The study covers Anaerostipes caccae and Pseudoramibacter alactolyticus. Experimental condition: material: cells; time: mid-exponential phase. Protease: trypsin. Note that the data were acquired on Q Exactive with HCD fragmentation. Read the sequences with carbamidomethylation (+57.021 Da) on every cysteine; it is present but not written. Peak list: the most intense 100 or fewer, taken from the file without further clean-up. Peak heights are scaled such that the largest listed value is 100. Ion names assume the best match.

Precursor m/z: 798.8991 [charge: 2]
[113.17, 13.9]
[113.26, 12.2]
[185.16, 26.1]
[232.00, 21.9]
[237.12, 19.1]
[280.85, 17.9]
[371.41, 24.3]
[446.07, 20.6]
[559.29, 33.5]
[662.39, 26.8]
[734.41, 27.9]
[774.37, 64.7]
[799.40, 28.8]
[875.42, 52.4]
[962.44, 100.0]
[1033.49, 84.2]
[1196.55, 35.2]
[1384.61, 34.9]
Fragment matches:
* 559.29 = y_5+
* 774.37 = y_8+ +GSA
* 875.42 = y_9+ +T
* 962.44 = y_10+ +S
* 1033.49 = y_11+ +A
* 1196.55 = y_12+ +Y
* 1384.61 = y_14+ +ST
* 185.16 = a_2+
Proposed sequence: VLSTYASTGSAPATDR
Certainty: good, 90%
PTMs: none; Monoisotopic mass: 1595.7791 Da; Matched intensity: 67%; Protein match: peptidylprolyl isomerase (HMP0721_1158, E6MGM5); Protein positions: 214-229; Species: Pseudoramibacter alactolyticus; Stretches of unproven order: V1-L2, S3-T4, G9-A11, P12-R16